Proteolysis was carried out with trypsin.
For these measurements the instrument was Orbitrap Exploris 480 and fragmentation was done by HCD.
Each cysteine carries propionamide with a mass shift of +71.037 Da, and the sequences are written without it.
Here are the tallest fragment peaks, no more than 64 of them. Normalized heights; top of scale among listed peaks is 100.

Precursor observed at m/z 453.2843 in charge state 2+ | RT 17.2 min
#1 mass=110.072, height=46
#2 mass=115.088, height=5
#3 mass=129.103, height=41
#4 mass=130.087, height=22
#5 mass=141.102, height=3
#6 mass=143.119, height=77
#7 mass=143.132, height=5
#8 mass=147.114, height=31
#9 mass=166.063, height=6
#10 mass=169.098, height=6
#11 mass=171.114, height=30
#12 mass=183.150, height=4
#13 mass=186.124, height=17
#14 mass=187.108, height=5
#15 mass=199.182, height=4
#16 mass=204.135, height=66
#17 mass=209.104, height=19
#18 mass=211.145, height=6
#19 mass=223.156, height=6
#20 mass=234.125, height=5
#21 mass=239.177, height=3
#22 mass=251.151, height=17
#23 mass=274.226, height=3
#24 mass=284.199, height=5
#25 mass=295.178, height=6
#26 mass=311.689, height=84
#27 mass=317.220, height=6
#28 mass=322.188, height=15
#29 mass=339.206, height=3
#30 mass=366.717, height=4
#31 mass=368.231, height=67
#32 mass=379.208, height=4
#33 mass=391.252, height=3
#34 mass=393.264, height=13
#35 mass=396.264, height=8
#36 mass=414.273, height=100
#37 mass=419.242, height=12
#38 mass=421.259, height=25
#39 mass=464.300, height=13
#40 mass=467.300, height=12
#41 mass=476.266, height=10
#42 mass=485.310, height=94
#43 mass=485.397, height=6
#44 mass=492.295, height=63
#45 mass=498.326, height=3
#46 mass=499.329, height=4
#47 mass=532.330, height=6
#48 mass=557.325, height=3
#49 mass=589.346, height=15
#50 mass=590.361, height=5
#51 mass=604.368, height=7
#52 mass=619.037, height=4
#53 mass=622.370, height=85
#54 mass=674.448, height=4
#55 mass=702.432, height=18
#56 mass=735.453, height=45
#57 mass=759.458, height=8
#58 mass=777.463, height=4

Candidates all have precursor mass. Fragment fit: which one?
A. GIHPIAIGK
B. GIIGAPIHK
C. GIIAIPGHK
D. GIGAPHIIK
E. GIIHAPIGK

E, which is GIIHAPIGK.

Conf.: 99%
Identified fragments: 110.072 (imm. H), 129.103 (y1-H2O+), 130.087 (y1-NH3+), 141.102 (internal AP-CO), 143.119 (a2+), 147.114 (y1+), 169.098 (internal AP), 171.114 (b2+), 183.150 (internal PI-CO), 186.124 (y2-H2O+), 187.108 (y2-NH3+), 204.135 (y2+), 209.104 (internal HA), 211.145 (internal PI), 223.156 (internal IH-CO), 251.151 (internal IH), 284.199 (b3+), 295.178 (b6++), 311.689 (y6++), 317.220 (y3+), 322.188 (internal IHA), 339.206 (internal APIG), 368.231 (y7++), 393.264 (a4+), 396.264 (y4-H2O+), 414.273 (y4+), 419.242 (internal IHAP), 421.259 (b4+), 464.300 (a5+), 485.310 (y5+), 492.295 (b5+), 589.346 (b6+), 622.370 (y6+), 702.432 (b7+), 735.453 (y7+), 759.458 (b8+)